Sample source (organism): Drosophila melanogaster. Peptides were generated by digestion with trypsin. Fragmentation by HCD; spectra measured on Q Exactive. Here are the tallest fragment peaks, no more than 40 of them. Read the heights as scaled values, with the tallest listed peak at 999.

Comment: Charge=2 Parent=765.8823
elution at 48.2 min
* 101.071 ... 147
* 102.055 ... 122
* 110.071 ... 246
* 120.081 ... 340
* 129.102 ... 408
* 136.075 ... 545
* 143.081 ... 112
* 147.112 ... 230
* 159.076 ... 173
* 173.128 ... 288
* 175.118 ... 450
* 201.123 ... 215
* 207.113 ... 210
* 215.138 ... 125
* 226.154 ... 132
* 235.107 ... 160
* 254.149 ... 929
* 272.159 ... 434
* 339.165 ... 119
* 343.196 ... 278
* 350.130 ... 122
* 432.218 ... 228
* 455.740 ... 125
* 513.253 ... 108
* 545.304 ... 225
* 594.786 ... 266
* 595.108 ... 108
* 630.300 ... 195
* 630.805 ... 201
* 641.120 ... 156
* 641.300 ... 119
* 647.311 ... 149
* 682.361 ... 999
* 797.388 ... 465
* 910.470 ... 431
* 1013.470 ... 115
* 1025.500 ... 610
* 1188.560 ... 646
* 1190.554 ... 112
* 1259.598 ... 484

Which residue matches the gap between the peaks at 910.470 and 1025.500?
Spacing 115.030 -> aspartate (D), residue mass 115.027.

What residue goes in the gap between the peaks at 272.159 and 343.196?
Difference 71.037, in line with alanine (A) (residue mass 71.037).

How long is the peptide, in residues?
Residue count: 13.

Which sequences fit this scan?
GTIAYDIDHIQER - 99%

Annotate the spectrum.
- 101.07: imm. Q
- 102.06: imm. E
- 110.07: imm. H
- 136.08: imm. Y
- 159.08: b2
- 175.12: y1
- 207.11: int. AY-28
- 215.14: int. TI
- 235.11: int. AY
- 254.15: b3-18
- 272.16: b3
- 343.20: b4
- 350.13: int. AYD
- 432.22: y3
- 455.74: y7^2
- 513.25: y8^2
- 545.30: y4
- 594.79: y9^2
- 630.30: y10^2
- 630.81: y10^2 M+1
- 682.36: y5
- 797.39: y6
- 910.47: y7
- 1025.50: y8
- 1188.56: y9
- 1259.60: y10